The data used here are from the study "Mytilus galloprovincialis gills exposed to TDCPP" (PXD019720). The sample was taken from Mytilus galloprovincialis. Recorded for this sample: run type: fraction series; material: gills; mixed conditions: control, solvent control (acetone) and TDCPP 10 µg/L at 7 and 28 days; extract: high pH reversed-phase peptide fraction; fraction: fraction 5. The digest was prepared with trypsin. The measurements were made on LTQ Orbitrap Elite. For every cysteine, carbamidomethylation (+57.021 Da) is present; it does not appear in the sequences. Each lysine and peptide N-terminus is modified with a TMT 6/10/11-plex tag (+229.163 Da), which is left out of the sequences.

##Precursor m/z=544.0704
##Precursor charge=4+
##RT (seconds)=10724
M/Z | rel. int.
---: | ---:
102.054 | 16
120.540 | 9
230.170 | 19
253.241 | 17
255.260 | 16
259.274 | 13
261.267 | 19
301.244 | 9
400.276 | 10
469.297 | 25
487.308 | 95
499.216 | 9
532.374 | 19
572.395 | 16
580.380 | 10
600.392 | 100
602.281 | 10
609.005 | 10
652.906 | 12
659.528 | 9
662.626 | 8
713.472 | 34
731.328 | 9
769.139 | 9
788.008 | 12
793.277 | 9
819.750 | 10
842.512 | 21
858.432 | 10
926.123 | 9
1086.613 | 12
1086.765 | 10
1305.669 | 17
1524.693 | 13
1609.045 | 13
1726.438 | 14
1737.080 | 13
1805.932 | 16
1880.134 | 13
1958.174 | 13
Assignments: y2 532.374, b2 400.276, b3 487.308, b4 600.392, b5 713.472, b6 842.512, y7-NH3 1086.613, b3-H2O 469.297, a1 301.244, a4 572.395, imm. E 102.054, cleaved tag 230.170
Leading candidate: VASILEEVQSLQDKR
Probability: 90%
Modified residues: only the fixed ones
Formula: C89[13C]8H167N23[15N]2O30
Share of listed intensity explained: 53%
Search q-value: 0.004
From protein: Dolichyl-diphosphooligosaccharide--protein glycosyltransferase subunit 1 (MGAL_10B066712, A0A8B6DCU4)
Position in protein: 171-185
Protein's organism: Mytilus galloprovincialis
Precursor neutral mass: 2172.252 Da
Order taken from the database: V1-A2, E7-D13, K14-R15